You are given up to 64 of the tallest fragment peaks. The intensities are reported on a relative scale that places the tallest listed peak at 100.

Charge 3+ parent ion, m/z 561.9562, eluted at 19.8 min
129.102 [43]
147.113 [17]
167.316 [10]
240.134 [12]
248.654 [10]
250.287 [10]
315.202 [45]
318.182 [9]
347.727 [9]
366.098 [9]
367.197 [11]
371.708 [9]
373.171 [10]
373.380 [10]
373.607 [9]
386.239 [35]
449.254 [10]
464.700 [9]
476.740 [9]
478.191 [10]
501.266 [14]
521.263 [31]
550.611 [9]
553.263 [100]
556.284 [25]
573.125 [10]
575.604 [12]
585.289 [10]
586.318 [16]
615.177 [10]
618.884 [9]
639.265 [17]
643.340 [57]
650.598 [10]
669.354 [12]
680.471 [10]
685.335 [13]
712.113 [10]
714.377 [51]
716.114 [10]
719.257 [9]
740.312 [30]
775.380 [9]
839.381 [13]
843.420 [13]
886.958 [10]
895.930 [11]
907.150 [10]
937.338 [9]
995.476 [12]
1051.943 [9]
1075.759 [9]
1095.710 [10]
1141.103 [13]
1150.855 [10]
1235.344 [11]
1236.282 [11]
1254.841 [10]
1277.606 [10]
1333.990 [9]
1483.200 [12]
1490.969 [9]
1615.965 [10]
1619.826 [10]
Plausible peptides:
  KDEKPATAEAGAEAPAK - 0.99
Modified residues: none
Mass error: -0.4 ppm
Intensity explained: 41%
Cleavages seen: 11 of 16
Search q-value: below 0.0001
Order taken from the database: K1-E3, P5-A6, T7-A8, P15-A16
Fragment ions: y1-H2O (129.102), y1 (147.113), int APA (240.134), y3 (315.202), b3 (373.171), y4 (386.239), b9-H2O²⁺ (476.740), b4 (501.266), b10²⁺ (521.263), parent-NH3³⁺ (556.284), b12²⁺ (585.289), y6 (586.318), y7 (643.340), b6 (669.354), b14²⁺ (685.335), y8 (714.377), y9 (843.420)
Likely also present: QGVVTM[Oxidation]EESK (2+, m/z 562.27): y5 (639.265), y6 (740.312), y7 (839.381), y9 (995.476)

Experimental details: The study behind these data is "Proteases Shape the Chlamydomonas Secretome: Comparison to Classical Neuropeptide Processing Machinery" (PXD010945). The sample originates from Chlamydomonas reinhardtii. The proteins had been digested by trypsin. Instrument of acquisition: Orbitrap Fusion.